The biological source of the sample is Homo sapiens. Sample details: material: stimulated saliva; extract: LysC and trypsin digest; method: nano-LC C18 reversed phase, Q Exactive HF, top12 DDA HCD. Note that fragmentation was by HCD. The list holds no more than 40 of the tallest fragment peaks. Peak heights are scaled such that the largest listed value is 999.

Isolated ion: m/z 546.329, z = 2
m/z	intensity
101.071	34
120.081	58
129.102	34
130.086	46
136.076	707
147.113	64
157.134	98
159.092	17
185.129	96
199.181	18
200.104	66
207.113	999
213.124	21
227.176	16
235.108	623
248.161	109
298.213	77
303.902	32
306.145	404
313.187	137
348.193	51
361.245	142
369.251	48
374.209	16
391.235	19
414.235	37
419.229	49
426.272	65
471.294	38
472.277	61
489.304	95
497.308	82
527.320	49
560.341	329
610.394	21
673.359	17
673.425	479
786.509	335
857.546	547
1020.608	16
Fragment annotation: 101.07 = imm(Q), 129.10 = y1-H2O, 130.09 = y1-NH3, 136.08 = imm(Y), 147.11 = y1, 157.13 = internal AL-CO, 185.13 = internal AL, 199.18 = internal LL-CO, 200.10 = internal AQ, 207.11 = a2, 227.18 = internal LL, 235.11 = b2, 248.16 = y2, 298.21 = internal ALL, 306.15 = b3, 313.19 = internal LAQ, 348.19 = internal YAL, 361.25 = y3, 369.25 = internal ALLA, 391.24 = a4, 414.24 = internal AQLT, 419.23 = b4, 426.27 = internal LLAQ, 471.29 = y4-H2O, 472.28 = y4-NH3, 489.30 = y4, 560.34 = y5, 673.43 = y6, 786.51 = y7, 857.55 = y8, 1020.61 = y9
Peptide candidates: {"AYALLAQLTK": "99%"}
Modifications: none; Cleavages seen: 9 of 9; Protein: Alpha-2-macroglobulin-like protein 1 (A2ML1, A8K2U0); Protein's organism: Homo sapiens